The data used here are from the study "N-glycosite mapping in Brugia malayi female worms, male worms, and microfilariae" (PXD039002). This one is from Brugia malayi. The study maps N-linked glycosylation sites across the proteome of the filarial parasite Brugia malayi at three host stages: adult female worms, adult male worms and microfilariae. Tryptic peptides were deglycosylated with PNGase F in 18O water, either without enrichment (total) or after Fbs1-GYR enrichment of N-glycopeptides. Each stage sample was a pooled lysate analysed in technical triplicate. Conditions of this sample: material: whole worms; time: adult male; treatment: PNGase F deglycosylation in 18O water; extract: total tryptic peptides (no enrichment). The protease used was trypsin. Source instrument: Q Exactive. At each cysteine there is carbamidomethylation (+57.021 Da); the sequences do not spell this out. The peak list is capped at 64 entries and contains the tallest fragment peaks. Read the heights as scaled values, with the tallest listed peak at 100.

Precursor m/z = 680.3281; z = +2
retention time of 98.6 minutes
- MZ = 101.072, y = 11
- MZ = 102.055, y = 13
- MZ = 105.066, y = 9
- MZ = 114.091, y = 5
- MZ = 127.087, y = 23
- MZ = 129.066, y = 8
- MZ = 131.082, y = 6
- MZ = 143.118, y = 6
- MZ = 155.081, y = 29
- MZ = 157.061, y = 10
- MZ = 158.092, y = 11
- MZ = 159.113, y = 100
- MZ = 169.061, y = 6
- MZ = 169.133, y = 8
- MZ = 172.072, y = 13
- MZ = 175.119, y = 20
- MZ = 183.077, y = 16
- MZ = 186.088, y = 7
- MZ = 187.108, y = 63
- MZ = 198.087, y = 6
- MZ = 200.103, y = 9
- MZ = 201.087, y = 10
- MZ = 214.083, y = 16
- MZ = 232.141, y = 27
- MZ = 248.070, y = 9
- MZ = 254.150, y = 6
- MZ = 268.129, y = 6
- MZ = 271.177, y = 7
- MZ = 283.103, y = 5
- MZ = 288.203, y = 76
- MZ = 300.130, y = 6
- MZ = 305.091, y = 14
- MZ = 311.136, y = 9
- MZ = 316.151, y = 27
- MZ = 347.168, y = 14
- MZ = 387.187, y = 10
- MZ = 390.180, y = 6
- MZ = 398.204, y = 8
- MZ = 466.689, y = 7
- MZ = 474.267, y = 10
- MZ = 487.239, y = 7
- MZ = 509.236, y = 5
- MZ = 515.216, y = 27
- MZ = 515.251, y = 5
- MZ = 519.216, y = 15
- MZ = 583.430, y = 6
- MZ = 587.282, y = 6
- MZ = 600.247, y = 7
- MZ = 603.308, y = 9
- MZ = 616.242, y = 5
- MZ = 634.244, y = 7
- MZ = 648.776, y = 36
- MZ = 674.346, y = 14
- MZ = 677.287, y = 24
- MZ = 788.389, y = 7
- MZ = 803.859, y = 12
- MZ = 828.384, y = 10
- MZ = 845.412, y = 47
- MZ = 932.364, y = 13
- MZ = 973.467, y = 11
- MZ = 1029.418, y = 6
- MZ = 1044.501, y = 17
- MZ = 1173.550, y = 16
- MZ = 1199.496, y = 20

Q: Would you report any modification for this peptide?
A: No, none to report.

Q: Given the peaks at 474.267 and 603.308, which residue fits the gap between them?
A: A gap of 129.041 fits glutamate (E), residue mass 129.043.

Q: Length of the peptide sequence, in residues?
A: The peptide is 13 residues long.

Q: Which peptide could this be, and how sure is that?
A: SVEAQGNAEADLR, firm

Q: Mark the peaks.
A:
y1	175.119
y2	288.203
y4	474.267
y5	603.308
y6	674.346
y7	788.389
y8	845.412
y9	973.467
y9(2+)	487.239
y10	1044.501
y11	1173.550
y11(2+)	587.282
b2	187.108
b3	316.151
b4	387.187
b5	515.251
y1-NH3	158.092
y2-NH3	271.177
y8-NH3	828.384
a2	159.113
internal GN	172.072
internal EA-H2O	183.077
internal QG	186.088
internal AQ	200.103
internal EA	201.087
internal QGN	300.130
Imm-Q	101.072
Imm-E	102.055

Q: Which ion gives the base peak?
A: m/z 159.113 is a2: the first 2 residues (SV), charge 1+, minus CO.

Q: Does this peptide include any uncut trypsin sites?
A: None were missed.

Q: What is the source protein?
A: BMA-ERP-1, isoform f (Bma-erp-1, A0A0J9XVG2), residues 267 to 279.

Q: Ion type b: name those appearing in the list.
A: b2, b3, b4 and b5.